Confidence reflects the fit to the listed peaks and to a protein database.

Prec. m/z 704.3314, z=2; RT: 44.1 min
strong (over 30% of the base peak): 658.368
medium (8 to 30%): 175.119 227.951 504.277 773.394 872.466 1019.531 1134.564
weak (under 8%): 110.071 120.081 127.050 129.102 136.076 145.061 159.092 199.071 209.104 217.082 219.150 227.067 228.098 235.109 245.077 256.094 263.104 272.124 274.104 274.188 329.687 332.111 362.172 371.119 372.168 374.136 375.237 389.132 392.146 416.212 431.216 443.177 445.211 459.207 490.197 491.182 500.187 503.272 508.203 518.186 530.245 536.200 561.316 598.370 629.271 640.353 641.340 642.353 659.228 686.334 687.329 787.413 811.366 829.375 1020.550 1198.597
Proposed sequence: GSEDFVDPWTVR
Probability correct: 99%
Modifications: none; Molecular formula: C63H90N16O21; Monoisotopic mass: 1406.6466 Da; Mass error: +1.1 ppm; Bonds covered: 10 of 11; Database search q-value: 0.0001
Labelled peaks:
| m/z | ion |
|---|---|
| 120.081 | imm(F) |
| 127.050 | b2-H2O |
| 145.061 | b2 |
| 159.092 | imm(W) |
| 175.119 | y1 |
| 199.071 | internal SE-H2O |
| 217.082 | internal SE |
| 227.067 | internal ED-H2O |
| 235.109 | internal DF-CO |
| 245.077 | internal ED |
| 256.094 | b3-H2O |
| 263.104 | internal DF |
| 274.104 | b3 |
| 274.188 | y2 |
| 332.111 | internal SED |
| 362.172 | internal DFV |
| 371.119 | b4-H2O |
| 374.136 | internal EDF-H2O |
| 375.237 | y3 |
| 389.132 | b4 |
| 392.146 | internal EDF |
| 508.203 | a5 |
| 518.186 | b5-H2O |
| 536.200 | b5 |
| 561.316 | y4 |
| 640.353 | y5-H2O |
| 641.340 | y5-NH3 |
| 658.368 | y5 |
| 773.394 | y6 |
| 872.466 | y7 |
| 1019.531 | y8 |
| 1134.564 | y9 |

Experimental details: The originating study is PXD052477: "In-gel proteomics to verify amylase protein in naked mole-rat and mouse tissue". Species listed for the study: Mus musculus and Heterocephalus glaber. The study asks how naked mole-rat hearts handle glycogen under anoxia and whether amylase protein is present in naked mole-rat and mouse organs. Heart, liver and brain homogenates from both species were separated by SDS-PAGE, and bands in the expected amylase size ranges were excised and analysed by proteomics to verify amylase. Digestion enzyme: trypsin. Instrument = Orbitrap Exploris 480; fragmentation = HCD.